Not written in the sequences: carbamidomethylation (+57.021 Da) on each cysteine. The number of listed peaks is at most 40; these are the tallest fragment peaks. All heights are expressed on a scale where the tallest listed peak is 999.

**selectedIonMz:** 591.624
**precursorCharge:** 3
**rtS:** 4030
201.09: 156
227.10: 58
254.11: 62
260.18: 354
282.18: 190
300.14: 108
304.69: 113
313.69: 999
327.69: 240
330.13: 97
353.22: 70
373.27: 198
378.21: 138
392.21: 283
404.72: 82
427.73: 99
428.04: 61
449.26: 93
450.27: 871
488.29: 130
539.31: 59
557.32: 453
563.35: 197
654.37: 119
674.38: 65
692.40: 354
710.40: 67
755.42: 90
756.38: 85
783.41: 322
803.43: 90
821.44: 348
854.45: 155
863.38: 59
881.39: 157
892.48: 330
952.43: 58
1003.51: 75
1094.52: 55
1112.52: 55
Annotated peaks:
mz,ion
282.18,y2
353.22,y3
450.27,y4
563.35,y5
692.40,y6
821.44,y7
892.48,y8
260.18,b2
373.27,b3
488.29,b4
881.39,b7
952.43,b8
674.38,y6-H2O
803.43,y7-H2O
1003.51,y9-H2O
557.32,b5-H3PO4
654.37,b6-H3PO4
327.69,b6-H3PO4^2
783.41,b7-H3PO4
863.38,b7-H2O
392.21,b7-H3PO4^2
854.45,b8-H3PO4
427.73,b8-H3PO4^2
1112.52,b10-H3PO4
201.09,internal EA
227.10,internal PE
300.14,internal PAM
330.13,internal EAE
Candidate sequences:
  R(+6.02)PLDS(+79.97)PEAEELPAMK(+4.03)	99%
Formula: C66[13C]6H116[2H]4N19O28PS; Bonds covered: 10 of 14; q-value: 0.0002; Taxon: Homo sapiens; Order not shown by the fragments: R1-P2, S5-E7, M14-K15

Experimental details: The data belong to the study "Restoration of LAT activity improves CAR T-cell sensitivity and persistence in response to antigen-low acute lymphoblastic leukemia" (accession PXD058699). The sample under study is from Homo sapiens. The sample: strain: Jurkat (CD22BBz CAR clone) co-incubated with NALM6; material: cells; time: 15 min co-incubation; extract: phosphopeptides (TiO2 and Fe-NTA enrichment); fraction: high pH fraction 11. Proteins were digested with trypsin. Measured on Q Exactive HF-X (HCD).